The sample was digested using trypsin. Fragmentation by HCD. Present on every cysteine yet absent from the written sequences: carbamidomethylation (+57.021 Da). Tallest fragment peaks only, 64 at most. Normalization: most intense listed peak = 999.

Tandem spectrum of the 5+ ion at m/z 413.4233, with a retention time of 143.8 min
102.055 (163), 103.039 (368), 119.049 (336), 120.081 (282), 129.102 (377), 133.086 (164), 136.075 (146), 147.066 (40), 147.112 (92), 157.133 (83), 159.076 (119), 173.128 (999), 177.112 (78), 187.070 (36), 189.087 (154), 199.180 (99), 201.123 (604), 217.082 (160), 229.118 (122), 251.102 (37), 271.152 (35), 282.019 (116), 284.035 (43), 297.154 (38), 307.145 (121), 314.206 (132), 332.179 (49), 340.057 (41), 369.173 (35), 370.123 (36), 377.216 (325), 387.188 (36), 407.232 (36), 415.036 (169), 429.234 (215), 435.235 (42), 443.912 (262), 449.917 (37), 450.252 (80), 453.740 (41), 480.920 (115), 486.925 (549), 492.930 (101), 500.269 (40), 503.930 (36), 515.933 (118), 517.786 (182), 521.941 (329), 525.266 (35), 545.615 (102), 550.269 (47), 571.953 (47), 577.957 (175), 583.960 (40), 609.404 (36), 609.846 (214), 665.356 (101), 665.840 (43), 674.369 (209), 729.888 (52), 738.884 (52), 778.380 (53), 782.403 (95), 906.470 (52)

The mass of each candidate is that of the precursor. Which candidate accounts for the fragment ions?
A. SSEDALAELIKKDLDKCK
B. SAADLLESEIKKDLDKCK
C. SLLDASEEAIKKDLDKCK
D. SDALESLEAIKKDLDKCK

C: SLLDASEEAIKKDLDKCK. Per candidate, the matched b and y ions number 10 for A, 11 for B, 22 for C and 14 for D.

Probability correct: 0.99
Marked peaks: 147.112 (y1 +K), 307.145 (y2 +C), 435.235 (y3 +K), 550.269 (y4 +D), 332.179 (y5++ +L), 778.380 (y6 +D), 906.470 (y7 +K), 453.740 (y7++), 517.786 (y8++ +K), 609.846 (y10++ +AI), 674.369 (y11++ +E), 449.917 (y11+++), 738.884 (y12++ +E), 492.930 (y12+++), 782.403 (y13++ +S), 521.941 (y13+++), 545.615 (y14+++ +A), 583.960 (y15+++ +D), 201.123 (b2 +SL), 314.206 (b3 +L), 429.234 (b4 +D), 500.269 (b5 +A), 129.102 (y1-H2O), 665.356 (y11-H2O++), 729.888 (y12-H2O++), 173.128 (a2), 159.076 (int AS), 187.070 (int DA), 189.087 (int SE-CO), 217.082 (int SE), 229.118 (int LD), 387.188 (int LDAS), 102.055 (E immonium)